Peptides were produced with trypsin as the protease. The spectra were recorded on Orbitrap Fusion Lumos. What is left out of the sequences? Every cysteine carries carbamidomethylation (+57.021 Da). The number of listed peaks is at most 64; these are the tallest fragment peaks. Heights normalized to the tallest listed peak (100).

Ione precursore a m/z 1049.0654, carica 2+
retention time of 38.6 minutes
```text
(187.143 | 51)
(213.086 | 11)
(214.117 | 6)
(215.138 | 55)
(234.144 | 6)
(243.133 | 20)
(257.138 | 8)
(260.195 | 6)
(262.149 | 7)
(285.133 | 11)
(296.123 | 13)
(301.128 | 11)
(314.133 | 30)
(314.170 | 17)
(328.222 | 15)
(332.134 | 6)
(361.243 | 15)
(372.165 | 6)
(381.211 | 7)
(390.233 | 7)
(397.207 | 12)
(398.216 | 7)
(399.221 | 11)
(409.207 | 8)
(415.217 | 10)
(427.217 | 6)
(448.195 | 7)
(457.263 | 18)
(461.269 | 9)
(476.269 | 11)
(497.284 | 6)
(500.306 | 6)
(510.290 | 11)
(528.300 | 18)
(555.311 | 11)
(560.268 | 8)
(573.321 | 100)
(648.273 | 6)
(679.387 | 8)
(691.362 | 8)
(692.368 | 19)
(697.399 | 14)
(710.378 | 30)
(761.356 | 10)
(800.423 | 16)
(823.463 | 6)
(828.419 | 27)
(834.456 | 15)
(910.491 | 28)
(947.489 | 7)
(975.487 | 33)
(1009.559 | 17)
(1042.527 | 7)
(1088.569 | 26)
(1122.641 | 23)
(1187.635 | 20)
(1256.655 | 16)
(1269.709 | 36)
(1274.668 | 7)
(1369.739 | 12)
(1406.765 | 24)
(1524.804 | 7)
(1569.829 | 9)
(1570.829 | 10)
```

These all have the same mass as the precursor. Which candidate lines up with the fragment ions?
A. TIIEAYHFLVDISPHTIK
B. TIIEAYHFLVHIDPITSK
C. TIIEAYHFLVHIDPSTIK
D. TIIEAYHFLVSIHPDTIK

Result: D, TIIEAYHFLVSIHPDTIK. A count of matched b and y ions gives 18 for A, 16 for B, 17 for C and 23 for D.

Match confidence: very strong
What each peak is: 187.14 [a2], 213.09 [internal PD], 215.14 [b2], 243.13 [internal IE], 257.14 [internal HF-CO], 260.20 [y2], 285.13 [internal HF], 296.12 [internal PDT-H2O], 301.13 [internal YH], 314.13 [internal PDT], 314.17 [internal IEA], 328.22 [b3], 361.24 [y3], 372.17 [internal AYH], 398.22 [internal HFL], 427.22 [internal PDTI], 448.20 [internal YHF], 457.26 [b4], 476.27 [y4], 497.28 [internal HFLV], 500.31 [a5], 510.29 [b5-H2O], 528.30 [b5], 555.31 [y5-H2O], 573.32 [y5], 691.36 [b6], 692.37 [y6-H2O], 710.38 [y6], 800.42 [a7], 823.46 [y7], 828.42 [b7], 910.49 [y8], 947.49 [a8], 975.49 [b8], 1009.56 [y9], 1088.57 [b9], 1122.64 [y10], 1187.64 [b10], 1256.66 [b11-H2O], 1269.71 [y11], 1274.67 [b11], 1369.74 [b12-H2O], 1406.77 [y12], 1524.80 [b13], 1569.83 [y13], 1570.83 [y13 iso1]